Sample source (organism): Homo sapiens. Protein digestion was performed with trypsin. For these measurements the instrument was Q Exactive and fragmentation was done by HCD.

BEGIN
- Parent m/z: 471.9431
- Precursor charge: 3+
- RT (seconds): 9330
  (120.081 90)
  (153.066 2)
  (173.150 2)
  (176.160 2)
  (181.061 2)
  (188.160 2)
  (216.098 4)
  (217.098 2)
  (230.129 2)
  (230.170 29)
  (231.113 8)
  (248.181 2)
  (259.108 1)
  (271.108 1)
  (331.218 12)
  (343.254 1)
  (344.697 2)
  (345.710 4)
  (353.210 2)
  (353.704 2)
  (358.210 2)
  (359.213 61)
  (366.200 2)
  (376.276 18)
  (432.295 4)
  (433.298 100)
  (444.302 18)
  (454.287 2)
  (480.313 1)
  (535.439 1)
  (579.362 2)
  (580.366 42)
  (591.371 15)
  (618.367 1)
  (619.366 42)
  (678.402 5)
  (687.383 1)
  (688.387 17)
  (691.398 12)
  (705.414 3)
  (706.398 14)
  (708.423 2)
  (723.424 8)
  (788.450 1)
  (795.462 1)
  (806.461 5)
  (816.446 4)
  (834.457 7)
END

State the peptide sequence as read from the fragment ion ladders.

The precursor appears at m/z 471.9431 with charge 3+; its neutral mass is 1412.807 Da.

The y-ion series, read from the C-terminus, with a start of 19.018 (water plus a proton):
y1 376.276: +357.258 = K(+229.16)
y2 433.298: +57.022 = G
y3 580.366: +147.068 = F
y4 708.423: +128.057 = Q
y5 795.462: +87.039 = S
Gap between the last y ion and the whole peptide (MH+): 618.35 = a gap (residues unknown)

b ladder (N-terminus first), start = proton (1.007):
b1 359.213: +358.206 = E with the terminal +229.16
b3 619.366: +260.153 = a gap that fits F + L/I (order open)
b4 706.398: +87.032 = S
b5 834.457: +128.059 = Q
Remainder from the last b ion to MH+ minus water: 561.35 = a gap (residues unknown)

So far the sequence reads [TMT6plex]-E<gap 260.153>SQFGK[TMT6plex], with masses in place of the unread parts.

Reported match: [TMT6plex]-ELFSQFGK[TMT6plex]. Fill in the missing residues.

LF weighs 260.152, for the gap of 260.153.
Peptide mass: 1412.807 Da (calculated).

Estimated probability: 99%
Peak labels: F immonium at 120.081; SQ internal at 216.098; tag ion at 230.170; a1 at 331.218; b1 at 359.213; y1 at 376.276; y2 at 433.298; a2 at 444.302; b2-H2O at 454.287; y3 at 580.366; a3 at 591.371; b3 at 619.366; a4 at 678.402; b4-H2O at 688.387; y4-NH3 at 691.398; b4 at 706.398; y4 at 708.423; y5 at 795.462; a5 at 806.461; b5-H2O at 816.446; b5 at 834.457